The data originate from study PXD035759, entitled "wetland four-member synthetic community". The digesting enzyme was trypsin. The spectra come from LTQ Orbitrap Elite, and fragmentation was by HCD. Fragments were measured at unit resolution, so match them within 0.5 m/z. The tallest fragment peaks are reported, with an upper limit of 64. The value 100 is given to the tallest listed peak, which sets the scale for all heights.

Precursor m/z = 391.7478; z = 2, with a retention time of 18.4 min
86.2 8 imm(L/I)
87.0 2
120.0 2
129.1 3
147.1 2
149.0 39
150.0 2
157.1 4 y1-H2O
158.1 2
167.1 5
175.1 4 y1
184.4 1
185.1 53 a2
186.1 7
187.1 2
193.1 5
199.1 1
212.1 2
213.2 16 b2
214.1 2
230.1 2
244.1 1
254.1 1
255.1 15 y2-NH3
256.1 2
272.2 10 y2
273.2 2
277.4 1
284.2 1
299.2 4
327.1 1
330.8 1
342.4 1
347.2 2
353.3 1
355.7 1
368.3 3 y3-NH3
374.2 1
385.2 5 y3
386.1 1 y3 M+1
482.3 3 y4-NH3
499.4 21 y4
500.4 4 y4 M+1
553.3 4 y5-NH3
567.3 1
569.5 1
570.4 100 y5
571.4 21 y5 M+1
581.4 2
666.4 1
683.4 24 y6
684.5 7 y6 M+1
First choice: VLANLPR
Chance of being right: 0.99
Also possible: -
Modifications: none
Elemental formula: C35H63N11O9
Precursor mass error: +0.0 ppm
Intensity explained: 74%
Protein: non-reducing end alpha-L-arabinofuranosidase (Ccel_1036, B8I9D8)
Residues whose order the peaks leave open: none